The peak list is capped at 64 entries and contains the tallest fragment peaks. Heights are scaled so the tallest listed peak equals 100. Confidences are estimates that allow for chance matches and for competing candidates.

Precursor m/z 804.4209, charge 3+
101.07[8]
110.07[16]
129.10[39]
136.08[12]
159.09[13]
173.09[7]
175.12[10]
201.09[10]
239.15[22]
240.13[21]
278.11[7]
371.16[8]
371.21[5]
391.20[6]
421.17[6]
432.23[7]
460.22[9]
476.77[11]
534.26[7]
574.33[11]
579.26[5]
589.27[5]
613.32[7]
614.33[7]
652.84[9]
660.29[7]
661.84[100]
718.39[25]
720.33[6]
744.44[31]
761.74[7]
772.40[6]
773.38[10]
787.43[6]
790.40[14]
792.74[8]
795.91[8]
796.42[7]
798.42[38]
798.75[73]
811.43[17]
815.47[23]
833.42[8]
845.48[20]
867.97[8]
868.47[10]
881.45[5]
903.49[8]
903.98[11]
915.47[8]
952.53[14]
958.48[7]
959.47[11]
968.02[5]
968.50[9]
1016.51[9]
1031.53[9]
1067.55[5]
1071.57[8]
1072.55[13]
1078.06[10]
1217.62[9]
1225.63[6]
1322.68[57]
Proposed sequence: QKGYEALWLPGTDHAGIATQVR, 0.99
PTMs: none | Formula: C108H167N31O32 | Monoisotopic mass: 2410.2393 Da | Precursor error: +0.6 ppm | Share of listed intensity explained: 75% | Bonds covered: 14 of 21 | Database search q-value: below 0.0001 | Protein: Valine--tRNA ligase (valS, B2UMS7) | Taxon: Akkermansia muciniphila | Neutral mass: 2410.241 Da | Order taken from the database: G3-E5, G11-T12, G16-I17, A18-V21
Peak identities: y13++ (661.84); p-NH3+++ (798.75); y13 (1322.68); p-H2O+++ (798.42); y7 (744.44); y14++ (718.39); y8 (815.47); b2-H2O (239.15); b2-NH3 (240.13); y15++ (811.43); Imm-H (110.07); y9 (952.53); Imm-W (159.09); b9-NH3 (1072.55); Imm-Y (136.08); y5 (574.33); b8-NH3 (959.47); y9++ (476.77); b7-NH3 (773.38); y20++ (1078.06); y16++ isotope (868.47); EA internal (201.09); y1 (175.12); y13-H2O++ (652.84); b4-NH3 (460.22); a1 (101.07); y17++ (903.49); b9-H2O (1071.57); PGTD internal (371.16); y16++ (867.97); AT internal (173.09); b8-H2O (958.48); b6-NH3 (660.29); y12++ (613.32); y21+++ (761.74); b7-H2O (772.40); y12 (1225.63); GYEA internal (421.17); y10 (1067.55); ALW internal (371.21)

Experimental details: The origin of the sample is Akkermansia muciniphila ATCC BAA-835. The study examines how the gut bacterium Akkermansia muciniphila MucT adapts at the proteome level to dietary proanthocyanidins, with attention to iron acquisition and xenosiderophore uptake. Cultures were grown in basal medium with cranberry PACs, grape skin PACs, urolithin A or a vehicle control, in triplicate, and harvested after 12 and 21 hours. Recorded for this sample: strain: MucT (ATCC BAA-835); material: cells; medium: basal medium; treatment: vehicle control; time: 12 h. Peptides were produced with trypsin as the protease. Instrument and fragmentation method: Orbitrap Exploris 480, HCD.